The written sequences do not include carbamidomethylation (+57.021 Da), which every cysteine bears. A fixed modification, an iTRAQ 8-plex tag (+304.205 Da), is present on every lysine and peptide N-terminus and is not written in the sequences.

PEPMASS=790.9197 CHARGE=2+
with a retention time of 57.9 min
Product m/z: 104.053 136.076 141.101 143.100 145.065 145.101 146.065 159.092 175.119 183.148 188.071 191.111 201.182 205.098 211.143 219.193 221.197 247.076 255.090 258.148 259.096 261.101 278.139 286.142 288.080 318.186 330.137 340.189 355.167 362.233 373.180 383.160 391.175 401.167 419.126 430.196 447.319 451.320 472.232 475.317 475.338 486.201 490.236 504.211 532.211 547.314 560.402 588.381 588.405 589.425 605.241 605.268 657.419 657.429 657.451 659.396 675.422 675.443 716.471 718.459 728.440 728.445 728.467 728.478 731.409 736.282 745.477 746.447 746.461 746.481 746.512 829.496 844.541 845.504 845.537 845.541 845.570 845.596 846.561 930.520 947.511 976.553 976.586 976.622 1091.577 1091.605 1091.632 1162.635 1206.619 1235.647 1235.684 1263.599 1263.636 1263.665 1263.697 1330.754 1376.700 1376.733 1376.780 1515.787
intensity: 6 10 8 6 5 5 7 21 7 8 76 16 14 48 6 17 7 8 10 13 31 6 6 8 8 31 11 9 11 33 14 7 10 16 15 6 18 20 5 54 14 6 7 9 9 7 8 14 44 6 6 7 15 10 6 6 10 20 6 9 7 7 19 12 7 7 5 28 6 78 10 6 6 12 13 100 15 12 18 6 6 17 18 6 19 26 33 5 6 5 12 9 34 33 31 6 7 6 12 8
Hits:
  GIISAVMDN[+0.9840]GLW | 98%
Formula: C64[13C]7H113N16[15N]O21S
Precursor mass error: +1.6 ppm
Explained intensity: 43%
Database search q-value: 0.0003
Peak assignments:
immonium M	104.053
immonium W	159.092
y1	205.098
internal SAV	258.148
internal N[+0.9840]GL	286.142
y2	318.186
b1	362.233
internal DN[+0.9840]GL	401.167
internal MDN[+0.9840]G	419.126
a2	447.319
b2	475.317
y4	490.236
a3	560.402
b3	588.405
y5	605.268
b4-18	657.419
b4	675.443
b5-18	728.467
b5	746.481
b6	845.541
b7	976.586
b8	1091.605
b9	1206.619
b10	1263.665
b11	1376.733

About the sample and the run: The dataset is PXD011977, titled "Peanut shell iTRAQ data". Sample source (organism): Arachis hypogaea. Proteins were proteolysed with trypsin. The peptides were measured on TripleTOF 5600.